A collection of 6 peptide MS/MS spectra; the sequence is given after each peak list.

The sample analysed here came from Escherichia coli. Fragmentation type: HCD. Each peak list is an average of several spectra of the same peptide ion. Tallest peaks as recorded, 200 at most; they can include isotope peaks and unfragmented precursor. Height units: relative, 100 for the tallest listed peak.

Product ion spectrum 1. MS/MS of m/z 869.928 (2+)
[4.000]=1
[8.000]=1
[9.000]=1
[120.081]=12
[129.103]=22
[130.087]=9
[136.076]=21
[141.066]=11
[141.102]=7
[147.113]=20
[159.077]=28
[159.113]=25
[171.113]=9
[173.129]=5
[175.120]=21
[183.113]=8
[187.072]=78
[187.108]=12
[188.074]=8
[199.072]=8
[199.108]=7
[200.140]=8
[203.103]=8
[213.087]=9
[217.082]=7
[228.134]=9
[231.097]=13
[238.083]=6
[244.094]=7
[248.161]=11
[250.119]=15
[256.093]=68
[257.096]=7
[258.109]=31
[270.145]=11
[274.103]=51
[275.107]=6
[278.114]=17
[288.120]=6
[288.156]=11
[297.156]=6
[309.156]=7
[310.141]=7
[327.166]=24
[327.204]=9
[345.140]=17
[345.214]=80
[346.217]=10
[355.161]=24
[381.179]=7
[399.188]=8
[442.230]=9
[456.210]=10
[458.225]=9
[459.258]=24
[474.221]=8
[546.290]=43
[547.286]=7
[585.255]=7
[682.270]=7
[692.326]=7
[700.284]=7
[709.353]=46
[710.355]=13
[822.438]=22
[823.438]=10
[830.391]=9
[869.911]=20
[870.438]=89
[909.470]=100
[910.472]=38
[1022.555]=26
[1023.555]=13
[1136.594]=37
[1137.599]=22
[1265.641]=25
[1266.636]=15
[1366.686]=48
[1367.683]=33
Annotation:
y1 +K 147.113
y2 +T 248.161
y3 +P 345.214
y4 +N 459.258
y5 +S 546.290
y6 +Y 709.353
y7 +L 822.438
y8 +S 909.470
y9 +I 1022.555
y10 +N 1136.594
y11 +E 1265.641
y12 +T 1366.686
b2 +GE 187.072
b3 +S 274.103
b5 +VT 474.221
b8 +ENI 830.391
y1-H2O 129.103
y1-NH3 130.087
y3-H2O 327.204
y4-NH3 442.230
y6-NH3 692.326
b3-H2O 256.093
b4-H2O 355.161
b5-H2O 456.210
b6-H2O 585.255
b7-NH3 700.284
a2 159.077
internal SV-CO 159.113
internal PT-CO 171.113
internal SV 187.108
internal ES-H2O 199.072
internal PT 199.108
internal NI-CO 200.140
internal TE-CO 203.103
internal TE-H2O 213.087
internal ES 217.082
internal NI 228.134
internal TE 231.097
internal EN 244.094
internal SVT-H2O 270.145
internal SVT 288.156
internal TEN 345.140
internal TENI 458.225
immonium Y 136.076
b2 13C 188.074
b3-H2O 13C 257.096
b3 13C 275.107
y3 13C 346.217
y5 13C 547.286
y6 13C 710.355
y7 13C 823.438
y8 13C 910.472
y9 13C 1023.555
y10 13C 1137.599
y11 13C 1266.636
y12 13C 1367.683
Peptide call: GESVTENISLYSNPTK (0.99)

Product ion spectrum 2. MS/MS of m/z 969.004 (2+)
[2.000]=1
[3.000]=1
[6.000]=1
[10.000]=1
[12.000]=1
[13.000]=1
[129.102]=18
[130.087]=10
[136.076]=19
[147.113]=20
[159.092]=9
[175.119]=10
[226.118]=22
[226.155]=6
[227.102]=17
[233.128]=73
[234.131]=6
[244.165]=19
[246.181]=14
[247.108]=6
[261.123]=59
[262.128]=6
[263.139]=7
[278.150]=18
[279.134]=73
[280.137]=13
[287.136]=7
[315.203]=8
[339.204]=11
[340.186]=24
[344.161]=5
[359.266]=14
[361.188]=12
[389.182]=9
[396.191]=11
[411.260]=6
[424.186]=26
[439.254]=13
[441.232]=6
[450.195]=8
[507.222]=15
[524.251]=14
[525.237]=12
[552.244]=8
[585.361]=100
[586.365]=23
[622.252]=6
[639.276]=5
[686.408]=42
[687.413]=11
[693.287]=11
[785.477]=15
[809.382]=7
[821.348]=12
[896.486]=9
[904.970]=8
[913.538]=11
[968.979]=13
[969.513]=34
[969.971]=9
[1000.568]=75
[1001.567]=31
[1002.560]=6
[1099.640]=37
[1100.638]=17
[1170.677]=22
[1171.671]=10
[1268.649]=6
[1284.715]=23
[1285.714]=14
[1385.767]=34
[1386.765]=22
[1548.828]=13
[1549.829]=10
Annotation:
y1 +K 147.113
y2 +V 246.181
y3 +L 359.266
y5 +PE 585.361
y6 +T 686.408
y7 +V 785.477
y8 +Q 913.538
y9 +S 1000.568
y10 +V 1099.640
y11 +A 1170.677
y12 +N 1284.715
y13 +T 1385.767
y14 +Y 1548.828
y16(2+) +PY 904.970
b3 +GAP 226.118
b4 +Y 389.182
b5 +Y 552.244
y1-H2O 129.102
y1-NH3 130.087
b8-NH3 821.348
a4 361.188
a5 524.251
internal PE 227.102
internal PY-CO 233.128
internal PY 261.123
internal TNA 287.136
internal PEL 340.186
internal PYY 424.186
internal PELV 439.254
internal TPEL 441.232
internal YTNA 450.195
internal PYYT 525.237
internal PYYTN 639.276
immonium Y 136.076
internal PY-CO 13C 234.131
internal PY 13C 262.128
y5 13C 586.365
y6 13C 687.413
y9 13C 1001.567
y9 13C2 1002.560
y10 13C 1100.638
y11 13C 1171.671
y12 13C 1285.714
y13 13C 1386.765
y14 13C 1549.829
Peptide call: GAPYYTNAVSQVTPELVK (0.99)

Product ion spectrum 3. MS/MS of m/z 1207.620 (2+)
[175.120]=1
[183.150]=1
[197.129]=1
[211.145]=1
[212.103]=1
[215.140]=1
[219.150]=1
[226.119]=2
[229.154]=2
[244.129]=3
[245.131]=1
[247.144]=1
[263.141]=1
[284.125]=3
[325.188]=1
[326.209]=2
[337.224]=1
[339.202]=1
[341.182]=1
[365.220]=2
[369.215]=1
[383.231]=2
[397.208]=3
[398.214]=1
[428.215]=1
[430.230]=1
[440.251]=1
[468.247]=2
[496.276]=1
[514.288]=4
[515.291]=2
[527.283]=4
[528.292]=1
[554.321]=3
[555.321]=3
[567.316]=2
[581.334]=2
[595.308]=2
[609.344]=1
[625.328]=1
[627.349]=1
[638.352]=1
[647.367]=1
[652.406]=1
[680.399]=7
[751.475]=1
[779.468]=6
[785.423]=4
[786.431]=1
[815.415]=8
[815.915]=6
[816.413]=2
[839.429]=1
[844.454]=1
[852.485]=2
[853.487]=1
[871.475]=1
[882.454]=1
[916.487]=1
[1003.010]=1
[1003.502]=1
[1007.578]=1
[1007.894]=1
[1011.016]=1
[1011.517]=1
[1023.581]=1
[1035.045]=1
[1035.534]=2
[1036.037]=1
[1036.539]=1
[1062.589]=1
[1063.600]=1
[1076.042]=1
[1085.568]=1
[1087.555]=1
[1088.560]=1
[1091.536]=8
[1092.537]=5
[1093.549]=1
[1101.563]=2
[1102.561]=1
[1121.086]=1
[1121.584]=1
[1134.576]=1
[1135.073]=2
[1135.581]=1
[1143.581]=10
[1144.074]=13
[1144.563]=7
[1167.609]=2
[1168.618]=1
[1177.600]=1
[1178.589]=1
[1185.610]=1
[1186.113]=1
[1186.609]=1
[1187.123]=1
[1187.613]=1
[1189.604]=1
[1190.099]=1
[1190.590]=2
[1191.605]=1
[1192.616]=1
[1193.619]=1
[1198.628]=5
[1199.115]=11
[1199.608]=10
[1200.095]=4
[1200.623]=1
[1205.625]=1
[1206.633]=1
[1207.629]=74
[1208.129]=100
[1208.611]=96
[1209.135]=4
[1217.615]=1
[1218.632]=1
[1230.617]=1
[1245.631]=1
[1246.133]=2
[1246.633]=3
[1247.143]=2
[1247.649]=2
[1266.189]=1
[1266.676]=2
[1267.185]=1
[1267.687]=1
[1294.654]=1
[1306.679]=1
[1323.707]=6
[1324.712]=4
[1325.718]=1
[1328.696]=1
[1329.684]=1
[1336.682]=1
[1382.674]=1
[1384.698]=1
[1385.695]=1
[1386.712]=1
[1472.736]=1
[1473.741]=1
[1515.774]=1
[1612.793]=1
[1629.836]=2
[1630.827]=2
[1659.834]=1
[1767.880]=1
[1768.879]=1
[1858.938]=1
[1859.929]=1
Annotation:
y6 638.352
y7 +F 785.423
y11 1167.609
y12 +R 1323.707
y16 1767.880
y18(2+) +PR 1011.016
b2 +FV 247.144
b5 +FPR 647.367
b9 1091.536
b14 1629.836
b14(2+) 815.415
b20(2+) 1134.576
y12-NH3 1306.679
y19-NH3(2+) 1076.042
b10-NH3 1230.617
b14-NH3 1612.793
a2 219.150
parent-NH3(2+) 1199.115
parent(2+) 1207.629
y7 13C 786.431
b14(2+) 13C 815.915
b14(2+) 13C2 816.413
y18(2+) 13C 1011.517
b9 13C 1092.537
b9 13C2 1093.549
b20(2+) 13C 1135.073
b20(2+) 13C2 1135.581
y11 13C 1168.618
parent-NH3(2+) 13C 1199.608
parent-NH3(2+) 13C2 1200.095
parent(2+) 13C 1208.129
parent(2+) 13C2 1208.611
y12 13C 1324.712
y12 13C2 1325.718
b14 13C 1630.827
y16 13C 1768.879
Peptide call: FVFPRPMTDRPGLDFSFSGLK (0.90)

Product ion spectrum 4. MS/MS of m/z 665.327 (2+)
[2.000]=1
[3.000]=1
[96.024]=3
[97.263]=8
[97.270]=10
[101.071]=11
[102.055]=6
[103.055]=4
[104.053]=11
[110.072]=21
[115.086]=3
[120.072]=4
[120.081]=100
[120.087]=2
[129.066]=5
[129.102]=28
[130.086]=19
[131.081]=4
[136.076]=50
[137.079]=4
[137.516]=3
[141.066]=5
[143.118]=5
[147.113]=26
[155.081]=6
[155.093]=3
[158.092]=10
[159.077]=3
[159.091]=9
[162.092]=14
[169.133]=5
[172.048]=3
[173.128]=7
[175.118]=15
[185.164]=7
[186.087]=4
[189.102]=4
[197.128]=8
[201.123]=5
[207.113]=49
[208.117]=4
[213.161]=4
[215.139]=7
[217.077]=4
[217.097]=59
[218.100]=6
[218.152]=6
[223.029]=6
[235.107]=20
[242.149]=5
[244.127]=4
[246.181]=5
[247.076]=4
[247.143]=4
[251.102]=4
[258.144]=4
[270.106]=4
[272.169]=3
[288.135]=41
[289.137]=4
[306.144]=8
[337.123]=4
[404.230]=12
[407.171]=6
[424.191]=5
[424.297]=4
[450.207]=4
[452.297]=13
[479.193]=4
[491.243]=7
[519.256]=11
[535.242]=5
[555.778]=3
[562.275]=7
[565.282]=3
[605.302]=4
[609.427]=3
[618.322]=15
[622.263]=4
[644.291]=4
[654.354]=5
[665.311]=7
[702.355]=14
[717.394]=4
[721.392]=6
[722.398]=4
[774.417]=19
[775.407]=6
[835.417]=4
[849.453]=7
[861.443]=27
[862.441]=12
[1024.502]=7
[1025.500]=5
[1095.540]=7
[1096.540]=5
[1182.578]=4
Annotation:
y1 +K 147.113
y2 +A 218.152
y3 +W 404.230
y4 +D 519.256
y5 +V 618.322
y6 +V 717.394
y7 +G 774.417
y8 +S 861.443
y9 +Y 1024.502
y10 +A 1095.540
y11 +S 1182.578
b2 +FS 235.107
b3 +A 306.144
y1-H2O 129.102
y1-NH3 130.086
y2-NH3 201.123
b2-H2O 217.097
b3-H2O 288.135
a2 207.113
internal SA-CO 131.081
internal SA-H2O 141.066
internal SA 159.077
internal SGV 244.127
internal YS 251.102
immonium F 120.081
immonium Y 136.076
immonium W 159.091
immonium Y 13C 137.079
a2 13C 208.117
b2-H2O 13C 218.100
b3-H2O 13C 289.137
y8 13C 862.441
y9 13C 1025.500
y10 13C 1096.540
Peptide call: FSAYSGVVDWAK (0.99)

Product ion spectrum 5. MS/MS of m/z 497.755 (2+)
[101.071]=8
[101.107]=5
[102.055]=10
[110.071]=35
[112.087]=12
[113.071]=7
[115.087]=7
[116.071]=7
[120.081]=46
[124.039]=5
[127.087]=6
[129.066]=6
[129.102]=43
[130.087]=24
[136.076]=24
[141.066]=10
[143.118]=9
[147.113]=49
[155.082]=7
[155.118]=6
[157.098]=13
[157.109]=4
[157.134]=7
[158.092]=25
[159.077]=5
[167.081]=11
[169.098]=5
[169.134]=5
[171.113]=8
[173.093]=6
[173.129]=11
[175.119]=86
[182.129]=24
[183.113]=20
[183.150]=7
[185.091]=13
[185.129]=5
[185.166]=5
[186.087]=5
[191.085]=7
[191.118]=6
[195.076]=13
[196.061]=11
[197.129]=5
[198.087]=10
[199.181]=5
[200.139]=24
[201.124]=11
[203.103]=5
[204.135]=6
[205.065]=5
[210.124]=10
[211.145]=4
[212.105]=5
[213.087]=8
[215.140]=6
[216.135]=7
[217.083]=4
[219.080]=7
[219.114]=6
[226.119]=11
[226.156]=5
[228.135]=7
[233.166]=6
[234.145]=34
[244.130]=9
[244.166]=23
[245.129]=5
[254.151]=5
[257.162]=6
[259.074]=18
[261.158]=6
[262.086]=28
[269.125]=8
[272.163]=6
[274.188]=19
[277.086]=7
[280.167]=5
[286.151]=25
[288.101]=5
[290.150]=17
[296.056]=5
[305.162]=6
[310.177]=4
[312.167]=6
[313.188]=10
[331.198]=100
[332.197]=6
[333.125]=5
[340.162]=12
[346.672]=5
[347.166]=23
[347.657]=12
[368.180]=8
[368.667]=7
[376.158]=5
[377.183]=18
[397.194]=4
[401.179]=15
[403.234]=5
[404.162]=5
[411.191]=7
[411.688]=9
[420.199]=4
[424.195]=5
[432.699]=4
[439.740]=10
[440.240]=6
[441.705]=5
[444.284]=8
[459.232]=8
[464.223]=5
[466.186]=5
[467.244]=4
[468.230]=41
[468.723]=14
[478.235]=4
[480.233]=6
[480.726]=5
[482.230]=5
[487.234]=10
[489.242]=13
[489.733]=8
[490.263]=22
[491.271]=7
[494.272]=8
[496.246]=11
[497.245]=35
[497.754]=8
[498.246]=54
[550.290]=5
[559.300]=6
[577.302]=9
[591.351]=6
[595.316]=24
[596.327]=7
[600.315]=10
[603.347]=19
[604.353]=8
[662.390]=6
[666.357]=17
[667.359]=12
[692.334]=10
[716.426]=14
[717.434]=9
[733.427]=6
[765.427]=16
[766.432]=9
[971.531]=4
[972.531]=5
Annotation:
y1 +K 147.113
y2 +S 234.145
y3 +P 331.198
y4 +I 444.284
y5 +F 591.351
y6 +A 662.390
y7 +A 733.427
b3 +GGM[Oxidation] 262.086
b4 +A 333.125
b5 +A 404.162
y1-H2O 129.102
y1-NH3 130.087
y2-H2O 216.135
y3-H2O 313.188
b3-CH4SO 198.087
b4-CH4SO 269.125
b5-CH4SO 340.162
b6-CH4SO 487.234
b7-CH4SO 600.315
parent-NH3(2+) 489.242
parent(2+) 497.754
internal AAF 290.150
internal AFI 332.197
internal AAFI 403.234
immonium K 101.107
immonium F 120.081
Peptide call: GGM[Oxidation]AAFIPSK (0.99)

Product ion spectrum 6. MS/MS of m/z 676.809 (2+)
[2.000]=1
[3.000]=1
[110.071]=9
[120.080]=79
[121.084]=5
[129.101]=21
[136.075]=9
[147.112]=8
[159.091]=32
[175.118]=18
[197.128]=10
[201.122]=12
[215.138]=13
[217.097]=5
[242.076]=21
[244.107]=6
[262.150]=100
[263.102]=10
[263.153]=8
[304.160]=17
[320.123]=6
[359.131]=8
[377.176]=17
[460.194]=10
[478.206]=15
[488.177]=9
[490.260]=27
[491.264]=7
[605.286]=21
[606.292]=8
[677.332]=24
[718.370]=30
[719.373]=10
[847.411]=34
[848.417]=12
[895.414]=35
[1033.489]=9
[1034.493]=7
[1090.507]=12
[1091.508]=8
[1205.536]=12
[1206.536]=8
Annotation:
y1 +R 175.118
y2 +S 262.150
y3 +N[Deamidated] 377.176
y4 +I 490.260
y5 +D 605.286
y6 +L 718.370
y7 +E 847.411
y8 +W 1033.489
y9 +G 1090.507
y10 +N[Deamidated] 1205.536
b2 +FN[Deamidated] 263.102
b3 +G 320.123
internal GW 244.107
internal N[Deamidated]GW 359.131
internal N[Deamidated]GWE 488.177
immonium F 120.080
immonium W 159.091
immonium F 13C 121.084
y2 13C 263.153
y4 13C 491.264
y5 13C 606.292
y6 13C 719.373
y7 13C 848.417
y8 13C 1034.493
y9 13C 1091.508
y10 13C 1206.536
Peptide call: FN[Deamidated]GWELDIN[Deamidated]SR (0.99)